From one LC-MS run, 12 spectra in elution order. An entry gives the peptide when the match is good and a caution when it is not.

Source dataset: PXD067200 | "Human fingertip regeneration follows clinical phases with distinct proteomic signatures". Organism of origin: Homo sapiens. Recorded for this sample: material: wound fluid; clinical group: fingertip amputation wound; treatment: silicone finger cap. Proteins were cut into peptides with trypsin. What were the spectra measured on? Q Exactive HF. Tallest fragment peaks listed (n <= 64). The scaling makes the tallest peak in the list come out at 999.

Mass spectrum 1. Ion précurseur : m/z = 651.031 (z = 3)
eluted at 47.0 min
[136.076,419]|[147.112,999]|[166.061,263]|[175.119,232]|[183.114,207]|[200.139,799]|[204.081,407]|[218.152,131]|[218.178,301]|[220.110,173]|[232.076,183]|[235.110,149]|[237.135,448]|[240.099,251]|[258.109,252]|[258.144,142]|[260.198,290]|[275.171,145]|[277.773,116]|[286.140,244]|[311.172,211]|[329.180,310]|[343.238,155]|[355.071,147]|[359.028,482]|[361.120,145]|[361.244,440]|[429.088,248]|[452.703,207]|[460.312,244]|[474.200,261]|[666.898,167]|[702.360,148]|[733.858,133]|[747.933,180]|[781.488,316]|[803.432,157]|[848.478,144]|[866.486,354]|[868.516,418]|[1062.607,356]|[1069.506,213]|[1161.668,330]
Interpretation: AKEQYAVVGHSAHIVTLK
Conf.: 0.99
Next best: none close
Monoisotopic mass: 1950.0687 Da; Species: Homo sapiens
Peak assignments: y1 = 147.112, y2 = 260.198, y3 = 361.244, y4 = 460.312, y7 = 781.488, y8 = 868.516, y10 = 1062.607, y11 = 1161.668, y14++ = 747.933, b2 = 200.139, b3 = 329.180, y3-H2O = 343.238, y15-NH3++ = 803.432, b2-NH3 = 183.114, b3-H2O = 311.172, internal-EQ-H2O = 240.099, internal-EQ = 258.109, internal-KE = 258.144, imm. Y = 136.076

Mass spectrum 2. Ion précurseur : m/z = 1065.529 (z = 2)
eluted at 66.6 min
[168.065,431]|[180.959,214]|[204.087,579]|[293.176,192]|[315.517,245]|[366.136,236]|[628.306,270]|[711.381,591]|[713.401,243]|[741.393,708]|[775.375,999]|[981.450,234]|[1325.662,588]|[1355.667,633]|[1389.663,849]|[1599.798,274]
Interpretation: IKEC(cam)PIPQFAGNPPM(ox)TWK
Conf.: 0.60
Next best: none close
Peak assignments: y6 = 775.375, y12 = 1389.663, y14 = 1599.798, b5 = 628.306, b6 = 741.393, b12 = 1355.667, y6-CH4SO = 711.381, y12-CH4SO = 1325.662, a6 = 713.401

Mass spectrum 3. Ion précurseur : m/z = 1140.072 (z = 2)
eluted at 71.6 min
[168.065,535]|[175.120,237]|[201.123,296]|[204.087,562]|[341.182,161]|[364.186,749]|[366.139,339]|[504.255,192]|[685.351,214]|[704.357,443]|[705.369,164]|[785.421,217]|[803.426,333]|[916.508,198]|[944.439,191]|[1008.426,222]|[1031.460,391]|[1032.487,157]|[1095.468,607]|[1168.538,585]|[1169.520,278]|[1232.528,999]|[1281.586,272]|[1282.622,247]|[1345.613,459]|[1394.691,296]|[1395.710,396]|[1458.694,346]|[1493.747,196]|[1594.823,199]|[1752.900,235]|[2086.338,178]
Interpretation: SLYVSATVILHSGSDM(ox)VQAER
Conf.: 0.90
Next best: none close
Monoisotopic mass: 2278.1263 Da; Species: Homo sapiens
Peak assignments: y1 = 175.120, y10 = 1095.468, y11 = 1232.528, y12 = 1345.613, y13 = 1458.694, b2 = 201.123, b3 = 364.186, y9-CH4SO = 944.439, y11-CH4SO = 1168.538, y13-CH4SO = 1394.691, y15-CH4SO = 1594.823, b7-H2O = 704.357, b8-H2O = 803.426, b9-H2O = 916.508

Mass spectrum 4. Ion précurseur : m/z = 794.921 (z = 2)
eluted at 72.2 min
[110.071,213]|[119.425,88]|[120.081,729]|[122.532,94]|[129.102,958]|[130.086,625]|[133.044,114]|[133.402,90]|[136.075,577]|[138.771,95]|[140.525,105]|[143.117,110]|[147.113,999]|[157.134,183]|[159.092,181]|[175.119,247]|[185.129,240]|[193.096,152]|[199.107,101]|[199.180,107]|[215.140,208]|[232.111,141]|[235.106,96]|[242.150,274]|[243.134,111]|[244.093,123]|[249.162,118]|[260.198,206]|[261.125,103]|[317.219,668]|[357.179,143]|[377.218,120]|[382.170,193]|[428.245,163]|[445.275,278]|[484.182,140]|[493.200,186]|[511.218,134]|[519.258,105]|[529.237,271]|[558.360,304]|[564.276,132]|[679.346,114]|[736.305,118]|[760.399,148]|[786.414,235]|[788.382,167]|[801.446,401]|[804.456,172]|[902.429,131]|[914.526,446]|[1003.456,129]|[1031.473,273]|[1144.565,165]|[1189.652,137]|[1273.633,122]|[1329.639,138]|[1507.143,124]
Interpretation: KC(cam)LEEKNEILQGK
Conf.: 0.85
Next best: none close
Monoisotopic mass: 1587.8290 Da; Species: Homo sapiens
Peak assignments: y1 = 147.113, y4 = 445.275, y5 = 558.360, y7 = 801.446, b6 = 788.382, b7 = 902.429, b8 = 1031.473, b9 = 1144.565, y1-H2O = 129.102, y1-NH3 = 130.086, y4-NH3 = 428.245, b9-NH3++ = 564.276, a6 = 760.399, precursor-NH3++ = 786.414, internal-NEI = 357.179, imm. C(cam) = 133.044

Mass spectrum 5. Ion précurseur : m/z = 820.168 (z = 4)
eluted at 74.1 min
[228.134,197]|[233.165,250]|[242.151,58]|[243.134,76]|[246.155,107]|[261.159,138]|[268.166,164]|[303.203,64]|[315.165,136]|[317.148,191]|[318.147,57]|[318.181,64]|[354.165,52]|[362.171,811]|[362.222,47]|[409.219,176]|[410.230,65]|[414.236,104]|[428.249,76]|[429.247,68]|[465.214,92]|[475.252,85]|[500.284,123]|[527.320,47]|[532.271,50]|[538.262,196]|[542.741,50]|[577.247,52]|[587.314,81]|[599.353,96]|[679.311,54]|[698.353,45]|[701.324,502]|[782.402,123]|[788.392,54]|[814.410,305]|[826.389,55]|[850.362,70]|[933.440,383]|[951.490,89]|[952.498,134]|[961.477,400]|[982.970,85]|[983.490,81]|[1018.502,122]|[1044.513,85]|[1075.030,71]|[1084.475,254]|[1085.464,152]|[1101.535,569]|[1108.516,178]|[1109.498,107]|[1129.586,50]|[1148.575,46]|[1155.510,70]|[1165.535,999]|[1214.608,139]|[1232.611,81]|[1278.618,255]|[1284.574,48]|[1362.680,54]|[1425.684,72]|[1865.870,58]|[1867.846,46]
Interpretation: VSVQLEASPAFLAVPVEKEQAPHC(cam)IC(cam)ANGR
Conf.: 0.90
Next best: none close
Monoisotopic mass: 3276.6384 Da; Species: Homo sapiens
Peak assignments: y5 = 577.247, y7 = 850.362, y9 = 1084.475, y9++ = 542.741, y10 = 1155.510, y16 = 1865.870, y16++ = 933.440, y17++ = 982.970, y18++ = 1018.502, y19++ = 1075.030, y20++ = 1148.575, y22++ = 1232.611, b4 = 414.236, b5 = 527.320, b11 = 1129.586, b3-H2O = 268.166, internal-SVQ = 315.165, internal-SVQL = 428.249, internal-PAFL = 429.247, internal-PAFLA = 500.284, internal-PAFLAV = 599.353

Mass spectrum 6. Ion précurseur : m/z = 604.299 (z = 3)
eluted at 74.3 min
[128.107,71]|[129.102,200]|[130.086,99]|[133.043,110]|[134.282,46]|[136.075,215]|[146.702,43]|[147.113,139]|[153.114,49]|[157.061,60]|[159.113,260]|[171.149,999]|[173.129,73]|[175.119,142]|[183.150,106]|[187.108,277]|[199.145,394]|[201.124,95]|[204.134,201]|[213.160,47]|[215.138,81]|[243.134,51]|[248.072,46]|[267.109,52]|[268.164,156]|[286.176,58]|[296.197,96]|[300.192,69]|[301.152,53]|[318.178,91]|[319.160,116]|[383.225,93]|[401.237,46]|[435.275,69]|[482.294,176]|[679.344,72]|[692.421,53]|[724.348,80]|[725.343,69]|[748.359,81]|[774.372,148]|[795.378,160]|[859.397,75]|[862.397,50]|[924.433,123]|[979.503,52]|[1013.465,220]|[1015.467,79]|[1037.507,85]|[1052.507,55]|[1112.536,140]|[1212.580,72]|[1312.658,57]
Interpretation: KC(cam)STSPLLEAC(cam)EFLR
Conf.: 0.90
Next best: none close
Monoisotopic mass: 1809.8753 Da; Species: Homo sapiens
Peak assignments: y1 = 175.119, y3 = 435.275, y5 = 724.348, y6 = 795.378, y7 = 924.433, y8 = 1037.507, b7 = 774.372, imm. C(cam) = 133.043

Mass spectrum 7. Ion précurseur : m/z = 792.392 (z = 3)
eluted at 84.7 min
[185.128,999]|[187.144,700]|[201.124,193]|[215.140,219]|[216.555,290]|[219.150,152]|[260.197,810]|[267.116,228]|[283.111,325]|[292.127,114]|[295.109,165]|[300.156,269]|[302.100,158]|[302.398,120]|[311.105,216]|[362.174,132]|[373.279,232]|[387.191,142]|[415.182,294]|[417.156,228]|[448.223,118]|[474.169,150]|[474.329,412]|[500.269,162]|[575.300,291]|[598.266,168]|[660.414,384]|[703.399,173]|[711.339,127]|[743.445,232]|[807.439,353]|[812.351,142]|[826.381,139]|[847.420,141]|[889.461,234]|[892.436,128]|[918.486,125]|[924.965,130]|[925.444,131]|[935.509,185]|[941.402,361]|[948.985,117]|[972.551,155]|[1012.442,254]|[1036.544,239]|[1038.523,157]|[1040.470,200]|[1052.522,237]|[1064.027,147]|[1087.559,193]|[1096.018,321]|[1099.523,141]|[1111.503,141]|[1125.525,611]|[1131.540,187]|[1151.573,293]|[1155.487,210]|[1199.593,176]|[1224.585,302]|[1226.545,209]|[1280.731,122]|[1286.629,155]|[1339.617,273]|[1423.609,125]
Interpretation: LADDLYRYDVDTQM(ox)WTILK
Conf.: 0.99
Next best: none close
Monoisotopic mass: 2374.1515 Da; Species: Homo sapiens
Peak assignments: y2 = 260.197, y3 = 373.279, y3++ = 187.144, y4 = 474.329, y5 = 660.414, y6 = 807.439, y7 = 935.509, y8 = 1036.544, y9 = 1151.573, y16++ = 1038.523, y17++ = 1096.018, y18++ = 1131.540, b2 = 185.128, b3 = 300.156, b4 = 415.182, b7 = 847.420, b9 = 1125.525, b10 = 1224.585, b11 = 1339.617, y6-CH4SO = 743.445, y7-NH3 = 918.486, y8-CH4SO = 972.551, y17-CH4SO++ = 1064.027, internal-TI = 215.140, internal-ADD = 302.100

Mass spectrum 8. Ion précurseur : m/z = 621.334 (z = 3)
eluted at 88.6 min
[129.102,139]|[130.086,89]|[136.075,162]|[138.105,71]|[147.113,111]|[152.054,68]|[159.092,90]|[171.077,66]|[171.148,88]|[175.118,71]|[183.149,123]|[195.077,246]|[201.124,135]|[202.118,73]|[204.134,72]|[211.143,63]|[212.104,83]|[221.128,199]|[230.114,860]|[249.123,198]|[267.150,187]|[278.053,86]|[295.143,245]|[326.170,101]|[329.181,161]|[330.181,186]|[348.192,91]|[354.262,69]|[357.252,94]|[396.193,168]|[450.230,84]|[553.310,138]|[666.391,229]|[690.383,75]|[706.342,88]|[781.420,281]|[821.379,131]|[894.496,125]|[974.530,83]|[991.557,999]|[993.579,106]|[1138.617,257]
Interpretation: TQVTFFFPLDLSYRK
Conf.: 0.99
Next best: none close
Monoisotopic mass: 1860.9774 Da; Species: Homo sapiens
Peak assignments: y1 = 147.113, y4 = 553.310, y5 = 666.391, y6 = 781.420, y7 = 894.496, y8 = 991.557, y9 = 1138.617, b2 = 230.114, b3 = 329.181, y1-H2O = 129.102, y1-NH3 = 130.086, y8-NH3 = 974.530, b2-H2O = 212.104, a2 = 202.118, internal-PL-CO = 183.149, internal-VT = 201.124, internal-PL = 211.143, internal-TF-CO = 221.128, internal-TF = 249.123, internal-FF-CO = 267.150, internal-FF = 295.143, internal-PLD = 326.170, internal-VTF-H2O = 330.181, internal-VTF = 348.192, internal-TFF = 396.193, imm. Y = 136.075

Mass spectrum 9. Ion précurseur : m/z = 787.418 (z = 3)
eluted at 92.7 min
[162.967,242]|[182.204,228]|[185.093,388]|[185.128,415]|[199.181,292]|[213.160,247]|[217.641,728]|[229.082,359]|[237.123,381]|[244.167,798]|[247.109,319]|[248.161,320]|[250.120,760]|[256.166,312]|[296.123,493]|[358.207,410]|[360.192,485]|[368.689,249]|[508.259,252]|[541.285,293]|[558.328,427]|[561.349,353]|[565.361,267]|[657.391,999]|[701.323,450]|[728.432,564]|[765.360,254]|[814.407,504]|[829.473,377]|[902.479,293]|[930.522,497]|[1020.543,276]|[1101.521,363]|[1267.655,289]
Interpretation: YTIAALLSPYSYSTTAVVTNPK
Conf.: 0.90
Next best: none close
Monoisotopic mass: 2359.2311 Da; Species: Homo sapiens
Peak assignments: y2 = 244.167, y3 = 358.207, y5 = 558.328, y6 = 657.391, y7 = 728.432, y8 = 829.473, y12 = 1267.655, b9 = 930.522, b2-H2O = 247.109, b3-H2O = 360.192, a2 = 237.123, internal-IAA = 256.166

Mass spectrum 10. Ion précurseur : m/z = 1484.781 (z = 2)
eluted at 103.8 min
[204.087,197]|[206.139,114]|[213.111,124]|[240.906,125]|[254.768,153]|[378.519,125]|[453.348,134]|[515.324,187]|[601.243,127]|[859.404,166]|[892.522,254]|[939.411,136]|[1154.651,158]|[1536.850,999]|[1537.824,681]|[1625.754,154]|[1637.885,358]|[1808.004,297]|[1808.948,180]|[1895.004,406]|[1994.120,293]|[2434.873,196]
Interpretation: EVTSDSGSIVVSGLTPGVEYVYTIQVLR
Conf.: 0.90
Next best: none close
Monoisotopic mass: 2967.5441 Da; Species: Homo sapiens
Peak assignments: y4 = 515.324, y7 = 892.522, y9 = 1154.651, y13 = 1536.850, y14 = 1637.885, y16 = 1808.004, y17 = 1895.004, y18 = 1994.120, b6-H2O = 601.243

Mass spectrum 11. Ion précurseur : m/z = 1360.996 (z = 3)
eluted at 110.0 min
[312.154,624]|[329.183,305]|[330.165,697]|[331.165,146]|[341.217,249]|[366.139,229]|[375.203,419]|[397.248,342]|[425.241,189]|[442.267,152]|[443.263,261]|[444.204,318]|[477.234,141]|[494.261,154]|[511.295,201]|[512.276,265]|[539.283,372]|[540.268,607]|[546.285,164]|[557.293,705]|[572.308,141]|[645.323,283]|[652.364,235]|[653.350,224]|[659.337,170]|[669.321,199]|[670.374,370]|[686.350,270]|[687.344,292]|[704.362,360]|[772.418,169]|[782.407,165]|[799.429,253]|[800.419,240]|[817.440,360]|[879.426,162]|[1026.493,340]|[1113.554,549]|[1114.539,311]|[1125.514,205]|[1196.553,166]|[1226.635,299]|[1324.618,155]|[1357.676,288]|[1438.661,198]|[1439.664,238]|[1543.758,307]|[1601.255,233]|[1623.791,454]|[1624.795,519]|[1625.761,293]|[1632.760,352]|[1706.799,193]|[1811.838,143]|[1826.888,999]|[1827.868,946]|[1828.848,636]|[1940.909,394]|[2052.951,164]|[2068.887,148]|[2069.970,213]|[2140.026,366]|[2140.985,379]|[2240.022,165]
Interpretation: IDTINLFPATLFDAYM(ox)VAQNPGEWMLSC(cam)QNLNHLK
Conf.: 0.90
Next best: none close
Monoisotopic mass: 4079.9584 Da; Species: Homo sapiens
Peak assignments: y3 = 397.248, y4 = 511.295, y9 = 1113.554, y10 = 1226.635, y11 = 1357.676, y12 = 1543.758, y15 = 1826.888, y16 = 1940.909, y18 = 2140.026, y28++ = 1632.760, b3 = 330.165, b5 = 557.293, b6 = 670.374, b7 = 817.440, y17-NH3++ = 1026.493, y28-H2O++ = 1623.791, b3-H2O = 312.154, b4-H2O = 425.241, b5-H2O = 539.283, b5-NH3 = 540.268, b6-H2O = 652.364, b6-NH3 = 653.350, b7-H2O = 799.429, b7-NH3 = 800.419, internal-TIN = 329.183, internal-INL = 341.217, internal-NLF = 375.203, internal-TINL = 442.267, internal-TLFD = 477.234, internal-PATLFD = 645.323

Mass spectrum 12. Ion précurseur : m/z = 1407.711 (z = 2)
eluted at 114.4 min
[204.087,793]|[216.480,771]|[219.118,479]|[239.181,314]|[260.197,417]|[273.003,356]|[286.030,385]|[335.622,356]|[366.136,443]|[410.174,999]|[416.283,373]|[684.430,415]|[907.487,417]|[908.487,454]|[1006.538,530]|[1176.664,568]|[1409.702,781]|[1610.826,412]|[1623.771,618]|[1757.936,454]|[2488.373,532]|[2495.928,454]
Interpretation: M(ox)VYLGLSDYFFNTAGLVYQEAGVLK
Conf.: 0.90
Next best: none close
Monoisotopic mass: 2813.3986 Da; Species: Homo sapiens
Peak assignments: y2 = 260.197, y4 = 416.283, y8 = 907.487, y11 = 1176.664, b3 = 410.174, a2 = 219.118, y8 M+1 = 908.487